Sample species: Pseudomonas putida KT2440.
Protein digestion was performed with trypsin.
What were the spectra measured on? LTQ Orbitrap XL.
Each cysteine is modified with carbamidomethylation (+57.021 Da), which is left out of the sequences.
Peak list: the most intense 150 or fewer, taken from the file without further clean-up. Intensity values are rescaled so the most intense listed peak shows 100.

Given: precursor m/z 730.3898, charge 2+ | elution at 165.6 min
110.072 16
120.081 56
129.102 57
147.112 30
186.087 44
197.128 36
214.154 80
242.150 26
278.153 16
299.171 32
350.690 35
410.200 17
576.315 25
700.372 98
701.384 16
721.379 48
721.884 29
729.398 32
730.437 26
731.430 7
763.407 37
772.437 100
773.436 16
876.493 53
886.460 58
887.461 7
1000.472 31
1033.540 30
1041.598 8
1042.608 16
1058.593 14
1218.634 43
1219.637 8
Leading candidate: QLGQFNPVGQIMK (prob. 0.99)
Modifications: none
Calculated monoisotopic mass: 1458.7653 Da
Cleavages seen: 7 of 12
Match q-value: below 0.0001
Measured neutral mass: 1458.765 Da
Order not fixed by the main ion series: Q1-L2, F5-N6, P7-V8, G9-I11
Fragment ions:
mz,ion
120.081,immonium F
129.102,y1-H2O
147.112,y1
186.087,internal GQ
197.128,internal PV
214.154,a2
242.150,b2
278.153,y2
299.171,b3
410.200,b4-NH3
576.315,y5
721.379,parent-H2O^2+
721.884,parent-H2O^2+ M+1
772.437,y7
773.436,y7 M+1
1033.540,y9
1218.634,y11
1219.637,y11 M+1